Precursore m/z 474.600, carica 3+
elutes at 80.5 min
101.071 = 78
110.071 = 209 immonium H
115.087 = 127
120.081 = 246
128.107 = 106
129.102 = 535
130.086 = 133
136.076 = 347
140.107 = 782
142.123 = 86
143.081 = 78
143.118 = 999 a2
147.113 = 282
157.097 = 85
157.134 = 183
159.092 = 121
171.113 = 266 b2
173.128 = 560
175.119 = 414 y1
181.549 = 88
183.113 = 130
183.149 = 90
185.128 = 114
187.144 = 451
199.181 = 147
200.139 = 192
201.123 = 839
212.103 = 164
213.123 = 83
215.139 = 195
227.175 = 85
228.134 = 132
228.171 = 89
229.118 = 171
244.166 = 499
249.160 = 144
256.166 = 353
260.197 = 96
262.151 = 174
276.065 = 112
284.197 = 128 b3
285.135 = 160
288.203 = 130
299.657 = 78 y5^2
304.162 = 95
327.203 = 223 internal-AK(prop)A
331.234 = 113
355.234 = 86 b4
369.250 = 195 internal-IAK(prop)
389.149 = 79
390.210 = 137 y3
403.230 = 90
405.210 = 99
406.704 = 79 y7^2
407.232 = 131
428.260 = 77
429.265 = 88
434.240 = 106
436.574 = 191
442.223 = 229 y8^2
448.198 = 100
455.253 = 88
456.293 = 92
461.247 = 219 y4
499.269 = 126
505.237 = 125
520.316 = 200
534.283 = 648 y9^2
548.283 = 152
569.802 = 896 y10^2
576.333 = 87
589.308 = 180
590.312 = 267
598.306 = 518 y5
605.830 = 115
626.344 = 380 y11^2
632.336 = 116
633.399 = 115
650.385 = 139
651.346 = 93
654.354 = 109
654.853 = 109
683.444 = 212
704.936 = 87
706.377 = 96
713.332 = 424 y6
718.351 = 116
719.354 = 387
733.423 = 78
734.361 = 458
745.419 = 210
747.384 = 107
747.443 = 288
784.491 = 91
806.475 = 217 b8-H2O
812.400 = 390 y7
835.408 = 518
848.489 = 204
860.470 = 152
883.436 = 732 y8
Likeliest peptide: GIIAK(prop)AVDHATNR (90%)
Mods: propionylation on K5
Chemical formula: C61H104N20O19
Backbone bonds with an ion: 10 of 12
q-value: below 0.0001
Protein match: Very long-chain specific acyl-CoA dehydrogenase, mitochondrial (ACADVL, P49748)
Location: 354-366
Residues the ladder does not order: G1-I2, T11-N12

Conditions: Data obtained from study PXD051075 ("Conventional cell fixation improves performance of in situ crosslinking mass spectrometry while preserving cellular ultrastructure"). Organisms in this study: Escherichia coli and Homo sapiens. Conditions of this sample: strain: A549; material: cells; treatment: no fixation; dose: 1 mM labeling reagent; time: 30 min labeling; medium: Ham's F-12K with 10% FBS. Digest: trypsin. Measured on Orbitrap Eclipse (HCD).